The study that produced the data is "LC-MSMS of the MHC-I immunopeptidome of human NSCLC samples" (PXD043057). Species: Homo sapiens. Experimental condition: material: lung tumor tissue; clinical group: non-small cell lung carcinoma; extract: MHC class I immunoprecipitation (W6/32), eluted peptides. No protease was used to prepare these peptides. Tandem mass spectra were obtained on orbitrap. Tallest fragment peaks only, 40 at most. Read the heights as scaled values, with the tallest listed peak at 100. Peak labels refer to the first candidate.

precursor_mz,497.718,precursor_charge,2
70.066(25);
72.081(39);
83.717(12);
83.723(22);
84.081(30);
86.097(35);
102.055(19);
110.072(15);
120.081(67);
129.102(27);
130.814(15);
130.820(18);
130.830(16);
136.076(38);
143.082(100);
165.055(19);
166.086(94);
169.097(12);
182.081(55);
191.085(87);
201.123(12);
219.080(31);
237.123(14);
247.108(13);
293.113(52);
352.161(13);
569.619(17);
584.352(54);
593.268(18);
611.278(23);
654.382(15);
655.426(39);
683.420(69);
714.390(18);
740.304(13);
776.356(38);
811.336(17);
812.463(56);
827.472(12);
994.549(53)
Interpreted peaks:
| m/z | ion |
|---|---|
| 166.09 | y1+ +F |
| 237.12 | y2+ +A |
| 776.36 | y7+ |
| 219.08 | b2+ +SM |
| 740.30 | b7-H2O+ |
| 811.34 | b8-H2O+ |
| 191.09 | a2+ |
| 352.16 | int VDH |
| 72.08 | immonium V |
| 110.07 | immonium H |
| 120.08 | immonium F |
Best hit: SMVDHTSAF, fairly high, 90%
Elemental formula: C42H63N11O15S | Theoretical neutral mass: 993.4226 Da | Matched intensity: 32% | Bond coverage: 3 of 8 | From protein: Tudor domain-containing protein 7 (TDRD7, Q8NHU6) | Residues: 888-896 | Protein's organism: Homo sapiens | Measured neutral mass: 993.421 Da | Stretches of unproven order: S1-M2, V3-S7